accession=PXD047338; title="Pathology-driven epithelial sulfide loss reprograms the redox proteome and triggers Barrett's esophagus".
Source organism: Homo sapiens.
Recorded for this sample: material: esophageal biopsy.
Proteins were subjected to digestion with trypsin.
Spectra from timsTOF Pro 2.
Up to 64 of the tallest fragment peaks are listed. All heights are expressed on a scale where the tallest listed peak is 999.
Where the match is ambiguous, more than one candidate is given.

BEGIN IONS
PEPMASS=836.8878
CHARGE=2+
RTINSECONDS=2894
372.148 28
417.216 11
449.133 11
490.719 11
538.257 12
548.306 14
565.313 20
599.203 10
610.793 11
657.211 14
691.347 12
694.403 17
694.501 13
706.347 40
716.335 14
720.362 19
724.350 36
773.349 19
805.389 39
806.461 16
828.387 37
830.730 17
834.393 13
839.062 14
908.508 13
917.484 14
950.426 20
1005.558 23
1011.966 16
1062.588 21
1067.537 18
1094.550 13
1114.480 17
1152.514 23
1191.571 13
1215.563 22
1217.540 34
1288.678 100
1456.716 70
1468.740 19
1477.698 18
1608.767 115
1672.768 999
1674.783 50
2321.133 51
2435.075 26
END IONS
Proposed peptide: SELKTM[Oxidation]QDSVEDFK (confidence 0.85); alternatively none of these (confidence 0.15)
Theoretical neutral mass: 1671.7662 Da
Backbone bonds with an ion: 6 of 13
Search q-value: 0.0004
Species: Homo sapiens
Measured neutral mass: 1671.761 Da
Cleavage: one end was not made by the enzyme
Stretches of unproven order: S1-E2, L3-T5, S9-V10, E11-K14
Peak identities: 538.257: y4, 724.350: y6, 1114.480: y9, 1456.716: y12, 706.347: b6, 834.393: b7, 950.426: y8-17, 828.387: precursor-17^2